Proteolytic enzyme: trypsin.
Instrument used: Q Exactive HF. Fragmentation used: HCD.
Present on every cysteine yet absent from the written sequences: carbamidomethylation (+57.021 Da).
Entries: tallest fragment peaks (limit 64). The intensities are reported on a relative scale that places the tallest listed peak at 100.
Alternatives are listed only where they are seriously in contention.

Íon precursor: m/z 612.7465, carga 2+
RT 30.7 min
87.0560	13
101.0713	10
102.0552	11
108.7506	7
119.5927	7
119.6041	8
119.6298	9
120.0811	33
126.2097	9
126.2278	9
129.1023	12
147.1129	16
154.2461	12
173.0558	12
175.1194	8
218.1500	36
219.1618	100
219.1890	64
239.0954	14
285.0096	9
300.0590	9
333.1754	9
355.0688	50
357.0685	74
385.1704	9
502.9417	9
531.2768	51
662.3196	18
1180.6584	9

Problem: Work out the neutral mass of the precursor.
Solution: 1223.478 Da; that is (m/z − 1.00728) times 2.

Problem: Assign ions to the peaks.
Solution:
y1 +K: 147.1129
y2 +A: 218.1500
y3 +D: 333.1754
y5 +PT: 531.2768
y6 +M: 662.3196
b2 +GD: 173.0558
y1-H2O: 129.1023
int PTDA: 385.1704
immonium N: 87.0560
immonium E: 102.0552

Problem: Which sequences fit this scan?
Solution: GDNEM[Oxidation]MPTDAK - almost certain

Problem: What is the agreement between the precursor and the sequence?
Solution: By calculation the m/z is 612.7472, which means an error of -1.1 ppm.

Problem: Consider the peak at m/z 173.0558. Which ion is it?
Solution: The peak at m/z 173.0558 is b2: the first 2 residues (GD), charge 1+.